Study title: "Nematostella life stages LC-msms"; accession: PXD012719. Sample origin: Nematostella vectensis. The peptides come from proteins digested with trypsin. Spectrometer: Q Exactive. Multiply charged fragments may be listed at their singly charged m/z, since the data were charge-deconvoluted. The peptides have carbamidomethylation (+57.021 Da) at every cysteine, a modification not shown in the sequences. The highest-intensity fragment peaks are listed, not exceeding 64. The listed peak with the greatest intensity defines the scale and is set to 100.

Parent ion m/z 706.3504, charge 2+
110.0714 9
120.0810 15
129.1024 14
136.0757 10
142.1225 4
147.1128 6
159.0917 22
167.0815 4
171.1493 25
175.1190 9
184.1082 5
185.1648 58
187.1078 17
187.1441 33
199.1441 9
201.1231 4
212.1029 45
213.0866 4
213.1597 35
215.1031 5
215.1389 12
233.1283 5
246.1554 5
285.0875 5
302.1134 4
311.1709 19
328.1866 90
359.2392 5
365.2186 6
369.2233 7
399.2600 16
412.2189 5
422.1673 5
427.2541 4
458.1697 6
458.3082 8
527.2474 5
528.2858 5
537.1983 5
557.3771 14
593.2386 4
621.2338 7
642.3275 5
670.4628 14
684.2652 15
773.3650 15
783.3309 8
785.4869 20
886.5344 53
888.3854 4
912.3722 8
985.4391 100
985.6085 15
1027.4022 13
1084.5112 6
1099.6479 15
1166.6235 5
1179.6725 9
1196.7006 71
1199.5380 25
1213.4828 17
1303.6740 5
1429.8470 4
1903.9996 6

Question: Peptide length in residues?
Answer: It contains 12 residues.

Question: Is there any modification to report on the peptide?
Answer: Nope.

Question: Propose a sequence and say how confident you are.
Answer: LVDVPDMNYFAK 0.99

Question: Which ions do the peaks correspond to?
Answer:
120.0810 → imm F
129.1024 → y1-H2O
136.0757 → imm Y
147.1128 → y1
185.1648 → a2
201.1231 → y2-NH3
213.1597 → b2
328.1866 → b3
365.2186 → y3
399.2600 → a4
427.2541 → b4
458.1697 → internal PDMN
528.2858 → y4
621.2338 → internal PDMNY
642.3275 → y5
773.3650 → y6
888.3854 → y7
985.4391 → y8
1084.5112 → y9
1199.5380 → y10

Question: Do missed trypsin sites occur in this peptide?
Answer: None present.

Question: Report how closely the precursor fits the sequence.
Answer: Theoretical m/z = 706.3499, thus error = +0.6 ppm.